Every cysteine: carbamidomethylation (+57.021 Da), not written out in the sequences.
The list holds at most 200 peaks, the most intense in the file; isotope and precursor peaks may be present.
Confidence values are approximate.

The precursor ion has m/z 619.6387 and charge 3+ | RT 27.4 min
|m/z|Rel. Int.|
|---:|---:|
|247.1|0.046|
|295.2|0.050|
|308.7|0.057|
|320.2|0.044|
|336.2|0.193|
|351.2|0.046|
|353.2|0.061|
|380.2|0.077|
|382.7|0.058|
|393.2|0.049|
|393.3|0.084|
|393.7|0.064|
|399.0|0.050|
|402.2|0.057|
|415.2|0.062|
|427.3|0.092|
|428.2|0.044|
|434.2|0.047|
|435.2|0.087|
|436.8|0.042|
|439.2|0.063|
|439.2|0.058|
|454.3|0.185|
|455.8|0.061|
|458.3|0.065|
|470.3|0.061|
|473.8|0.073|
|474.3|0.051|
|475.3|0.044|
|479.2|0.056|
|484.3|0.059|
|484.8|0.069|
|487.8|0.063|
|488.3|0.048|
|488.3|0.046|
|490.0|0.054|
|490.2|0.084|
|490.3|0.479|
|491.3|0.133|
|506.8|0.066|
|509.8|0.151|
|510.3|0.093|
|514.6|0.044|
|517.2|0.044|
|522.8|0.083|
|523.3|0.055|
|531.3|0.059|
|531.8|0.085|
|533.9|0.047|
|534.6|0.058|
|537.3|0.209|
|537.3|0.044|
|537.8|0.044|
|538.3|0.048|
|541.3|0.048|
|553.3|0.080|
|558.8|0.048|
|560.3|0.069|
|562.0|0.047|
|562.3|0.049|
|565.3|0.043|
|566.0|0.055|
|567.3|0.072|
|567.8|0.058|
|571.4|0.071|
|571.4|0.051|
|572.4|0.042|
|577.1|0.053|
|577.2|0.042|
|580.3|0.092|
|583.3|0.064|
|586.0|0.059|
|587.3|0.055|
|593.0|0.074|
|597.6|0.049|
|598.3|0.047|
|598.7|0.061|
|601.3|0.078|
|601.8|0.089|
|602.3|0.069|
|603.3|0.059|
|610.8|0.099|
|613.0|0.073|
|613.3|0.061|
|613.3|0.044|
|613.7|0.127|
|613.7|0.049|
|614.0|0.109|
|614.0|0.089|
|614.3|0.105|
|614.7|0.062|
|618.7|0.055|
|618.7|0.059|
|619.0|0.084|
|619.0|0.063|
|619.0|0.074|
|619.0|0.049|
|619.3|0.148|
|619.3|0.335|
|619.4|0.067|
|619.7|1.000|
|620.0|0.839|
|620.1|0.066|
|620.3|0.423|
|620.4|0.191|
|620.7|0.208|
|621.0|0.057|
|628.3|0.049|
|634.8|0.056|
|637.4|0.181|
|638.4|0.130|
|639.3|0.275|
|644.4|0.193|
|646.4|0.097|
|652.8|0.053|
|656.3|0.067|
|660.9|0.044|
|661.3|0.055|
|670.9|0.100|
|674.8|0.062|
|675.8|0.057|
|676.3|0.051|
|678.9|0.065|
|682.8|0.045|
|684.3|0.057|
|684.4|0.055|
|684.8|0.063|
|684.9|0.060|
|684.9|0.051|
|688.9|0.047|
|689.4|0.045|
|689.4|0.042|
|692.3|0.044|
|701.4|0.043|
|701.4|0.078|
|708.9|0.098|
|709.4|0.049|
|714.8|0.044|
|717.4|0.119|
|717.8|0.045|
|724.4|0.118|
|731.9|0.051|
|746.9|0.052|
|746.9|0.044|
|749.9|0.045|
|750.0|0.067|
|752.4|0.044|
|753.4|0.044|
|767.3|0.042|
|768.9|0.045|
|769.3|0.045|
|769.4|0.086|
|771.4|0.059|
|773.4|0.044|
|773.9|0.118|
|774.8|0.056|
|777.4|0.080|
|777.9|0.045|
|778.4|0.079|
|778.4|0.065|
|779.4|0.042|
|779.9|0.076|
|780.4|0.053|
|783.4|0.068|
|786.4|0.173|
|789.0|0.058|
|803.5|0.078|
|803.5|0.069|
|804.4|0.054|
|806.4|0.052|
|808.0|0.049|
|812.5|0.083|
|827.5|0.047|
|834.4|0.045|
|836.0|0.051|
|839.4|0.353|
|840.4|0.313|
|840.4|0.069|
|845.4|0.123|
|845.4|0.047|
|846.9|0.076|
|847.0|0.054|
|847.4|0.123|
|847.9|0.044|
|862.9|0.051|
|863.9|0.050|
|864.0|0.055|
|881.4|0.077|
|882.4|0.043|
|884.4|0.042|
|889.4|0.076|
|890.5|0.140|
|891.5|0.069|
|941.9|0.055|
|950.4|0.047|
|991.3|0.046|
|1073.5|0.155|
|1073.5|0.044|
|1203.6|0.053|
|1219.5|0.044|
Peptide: RKM[+15.9949]VDMLQDSFPARF (prob. 70%); alternatively RKMVDM[+15.9949]LQDSFPARF (prob. 30%)
Same sequence; the site is what is uncertain.
Neutral mass: 1855.894 Da
What each peak is under the best match:
393.3	y3
490.3	y4
491.3	y4 M+1
509.8	b8(2+)
531.3	b4
637.4	y5
646.4	b5
724.4	y6
777.4	b6
839.4	y7
890.5	b7
891.5	b7 M+1

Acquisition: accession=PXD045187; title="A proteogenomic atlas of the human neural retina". Organism of origin: Homo sapiens. Sample conditions: material: neural retina; clinical group: healthy (no visual impairment). Protease for the digest: chymotrypsin. Analysis was carried out on timsTOF Pro 2. Fragment tolerance: 0.5 m/z.